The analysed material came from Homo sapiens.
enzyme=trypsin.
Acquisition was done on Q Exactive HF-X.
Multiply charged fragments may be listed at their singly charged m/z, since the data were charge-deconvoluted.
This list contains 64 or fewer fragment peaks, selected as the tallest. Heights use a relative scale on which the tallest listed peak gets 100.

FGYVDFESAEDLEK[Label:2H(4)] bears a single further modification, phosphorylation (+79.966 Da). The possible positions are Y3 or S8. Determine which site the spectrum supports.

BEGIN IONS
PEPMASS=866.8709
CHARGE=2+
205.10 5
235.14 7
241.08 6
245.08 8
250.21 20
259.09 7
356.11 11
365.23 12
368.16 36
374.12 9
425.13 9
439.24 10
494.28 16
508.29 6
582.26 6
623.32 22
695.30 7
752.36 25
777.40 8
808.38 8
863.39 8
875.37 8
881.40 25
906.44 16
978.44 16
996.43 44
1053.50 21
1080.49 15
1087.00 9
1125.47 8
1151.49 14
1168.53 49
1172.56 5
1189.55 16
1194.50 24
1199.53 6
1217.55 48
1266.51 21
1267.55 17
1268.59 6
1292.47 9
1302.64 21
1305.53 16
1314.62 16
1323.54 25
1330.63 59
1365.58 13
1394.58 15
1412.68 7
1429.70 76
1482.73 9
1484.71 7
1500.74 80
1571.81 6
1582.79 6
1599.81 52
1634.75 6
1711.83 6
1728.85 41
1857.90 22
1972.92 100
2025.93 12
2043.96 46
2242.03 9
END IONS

The ion evidence from b3 at 368.16, y9 at 1151.49 and y10 at 1266.51 matches a modified S8 and not a modification on Y3. The site of modification is S8; the peptide is FGYVDFES[Phospho]AEDLEK[Label:2H(4)].

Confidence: 0.99
Peak annotations:
mz,ion
1168.53,y10-H3PO4
368.16,b3
1053.50,y9-H3PO4
1266.51,y10
906.44,y8-H3PO4
1151.49,y9
1365.58,y11
777.40,y7-H3PO4
875.37,y7
508.29,y4
582.26,b5
205.10,b2